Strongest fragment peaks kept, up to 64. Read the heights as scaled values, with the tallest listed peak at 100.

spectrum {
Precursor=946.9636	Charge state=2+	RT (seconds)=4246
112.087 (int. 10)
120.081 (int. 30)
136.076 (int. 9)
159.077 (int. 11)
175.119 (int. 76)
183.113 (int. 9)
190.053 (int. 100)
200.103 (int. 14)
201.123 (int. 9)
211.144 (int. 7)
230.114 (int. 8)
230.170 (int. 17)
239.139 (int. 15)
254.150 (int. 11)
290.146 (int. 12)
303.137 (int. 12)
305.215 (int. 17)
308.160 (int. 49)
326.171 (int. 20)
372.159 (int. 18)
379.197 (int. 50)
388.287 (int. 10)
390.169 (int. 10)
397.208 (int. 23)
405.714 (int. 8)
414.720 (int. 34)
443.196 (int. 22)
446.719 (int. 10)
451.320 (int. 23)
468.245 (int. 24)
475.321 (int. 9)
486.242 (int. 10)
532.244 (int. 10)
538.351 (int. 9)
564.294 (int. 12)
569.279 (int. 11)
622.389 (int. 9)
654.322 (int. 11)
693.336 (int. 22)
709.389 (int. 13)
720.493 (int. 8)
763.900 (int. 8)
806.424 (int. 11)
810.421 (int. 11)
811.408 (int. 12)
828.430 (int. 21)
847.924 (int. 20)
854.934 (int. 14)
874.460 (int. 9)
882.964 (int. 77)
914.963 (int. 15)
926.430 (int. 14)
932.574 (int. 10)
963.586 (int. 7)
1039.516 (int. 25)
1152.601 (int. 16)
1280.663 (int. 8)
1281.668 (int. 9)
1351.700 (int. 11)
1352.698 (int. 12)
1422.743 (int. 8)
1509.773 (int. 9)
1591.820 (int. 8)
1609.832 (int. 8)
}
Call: [Acetyl]-M[Oxidation]ISAAQLLDELM[Oxidation]GRDR
ID confidence: 0.90
Calculated monoisotopic mass: 1891.9132 Da
Error: -0.3 ppm
Matched intensity: 37%
Bond coverage: 6 of 15
Source protein: Luc7-like protein 3 (LUC7L3, O95232)
Protein positions: 1-16
Taxon: Homo sapiens
Stretches of unproven order: Q6-R14
Explained peaks:
- b1, 190.053
- y1, 175.119
- b5-CH4SO, 468.245
- b4-CH4SO, 397.208
- b4-H2O, 443.196
- y7-CH4SO, 828.430
- b3-CH4SO, 326.171
- b3-H2O, 372.159
- b2-CH4SO, 239.139
- precursor-CH4SO++, 914.963
- b7-CH4SO, 709.389
- b2, 303.137
- y2, 290.146
- b5, 532.244
- y4-NH3, 486.242
- imm(R-NH3), 112.087
- b3, 390.169
- int SAA, 230.114

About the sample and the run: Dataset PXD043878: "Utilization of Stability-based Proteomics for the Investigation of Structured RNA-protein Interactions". Sample origin: Homo sapiens. Recorded for this sample: strain: LNCaP; material: nuclear lysate. Proteins were proteolysed with trypsin. These are HCD spectra acquired on Orbitrap Exploris 480.